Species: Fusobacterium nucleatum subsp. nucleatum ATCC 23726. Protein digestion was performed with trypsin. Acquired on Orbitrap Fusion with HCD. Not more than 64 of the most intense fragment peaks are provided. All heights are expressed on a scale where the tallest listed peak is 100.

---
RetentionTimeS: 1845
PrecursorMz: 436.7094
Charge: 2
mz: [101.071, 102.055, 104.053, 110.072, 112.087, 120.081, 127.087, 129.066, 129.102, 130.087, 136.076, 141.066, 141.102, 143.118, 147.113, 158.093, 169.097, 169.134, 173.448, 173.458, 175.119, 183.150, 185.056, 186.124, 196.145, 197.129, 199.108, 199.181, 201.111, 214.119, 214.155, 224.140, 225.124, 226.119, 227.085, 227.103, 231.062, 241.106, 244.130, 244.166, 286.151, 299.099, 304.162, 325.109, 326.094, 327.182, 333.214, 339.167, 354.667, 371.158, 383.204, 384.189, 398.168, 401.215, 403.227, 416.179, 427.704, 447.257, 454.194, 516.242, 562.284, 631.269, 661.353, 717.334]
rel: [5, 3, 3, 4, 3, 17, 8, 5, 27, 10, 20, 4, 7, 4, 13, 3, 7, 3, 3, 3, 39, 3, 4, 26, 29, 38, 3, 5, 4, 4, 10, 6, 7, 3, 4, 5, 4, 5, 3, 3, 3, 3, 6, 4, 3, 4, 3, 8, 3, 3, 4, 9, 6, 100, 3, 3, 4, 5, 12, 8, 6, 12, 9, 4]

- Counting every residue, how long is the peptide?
  It contains 7 residues.

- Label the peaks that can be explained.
  y1 175.119; y2 304.162; y3 401.215; y4 516.242; y5 631.269; y1-NH3 158.093; y2-H2O 286.151; y3-H2O 383.204; y3-NH3 384.189; b2-H2O 224.140; b2-NH3 225.124; b3-H2O 339.167; b4-H2O 454.194; a1 101.071; a2 214.155; parent-H2O 2+ 427.704; int(PE-CO) 199.108; int(PE) 227.103; int(DD) 231.062; E immonium 102.055; R-NH3 immonium 112.087

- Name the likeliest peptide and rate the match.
  QLDDPER
Assignment confidence: near certain, 99%

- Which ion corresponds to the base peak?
  The ion at m/z 401.215 is y3, corresponding to the last 3 residues (PER), charge 1+.

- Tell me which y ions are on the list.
  y1, y2, y3, y4 and y5.

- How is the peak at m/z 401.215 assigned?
  You are looking at y3 at m/z 401.215, which corresponds to the last 3 residues (PER), charge 1+.

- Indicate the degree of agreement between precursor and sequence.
  Using the theoretical m/z of 436.7091, one obtains an error of +0.8 ppm.